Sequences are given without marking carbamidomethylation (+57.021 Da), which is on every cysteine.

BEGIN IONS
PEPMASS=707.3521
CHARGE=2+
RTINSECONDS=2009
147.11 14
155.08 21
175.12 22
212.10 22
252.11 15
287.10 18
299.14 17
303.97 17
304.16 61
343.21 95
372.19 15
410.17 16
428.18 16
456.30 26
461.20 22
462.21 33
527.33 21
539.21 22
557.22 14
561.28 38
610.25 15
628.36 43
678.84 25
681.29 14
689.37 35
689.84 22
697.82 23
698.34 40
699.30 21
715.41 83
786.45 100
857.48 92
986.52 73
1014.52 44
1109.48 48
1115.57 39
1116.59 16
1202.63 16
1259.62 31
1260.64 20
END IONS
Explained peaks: 175.12 is y(1), 343.21 is y(3), 456.30 is y(4), 527.33 is y(5), 715.41 is y(7), 786.45 is y(8), 857.48 is y(9), 986.52 is y(10), 1115.57 is y(11), 1259.62 is y(13), 678.84 is y(14)++, 155.08 is b(2), 212.10 is b(3), 299.14 is b(4), 428.18 is b(5), 557.22 is b(6), 699.30 is b(8), 410.17 is b(5)-H2O, 539.21 is b(6)-H2O, 610.25 is b(7)-H2O, 681.29 is b(8)-H2O, 698.34 is p-H2O++
Top candidate: GPGSEEAASTALPAR [high, 99%]
Mods: none
Chemical formula: C58H96N18O23
Intensity explained: 62%
Backbone bonds with an ion: 12 of 14
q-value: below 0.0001
Observed mass: 1412.690 Da
Residues whose order the peaks leave open: S9-T10, P13-A14

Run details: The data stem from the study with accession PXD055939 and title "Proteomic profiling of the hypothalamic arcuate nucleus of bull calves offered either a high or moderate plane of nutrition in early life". Sample source (organism): Bos taurus. Conditions of this sample: material: hypothalamic arcuate nucleus. Cleaved with trypsin. Data were collected with HCD fragmentation on Q Exactive HF.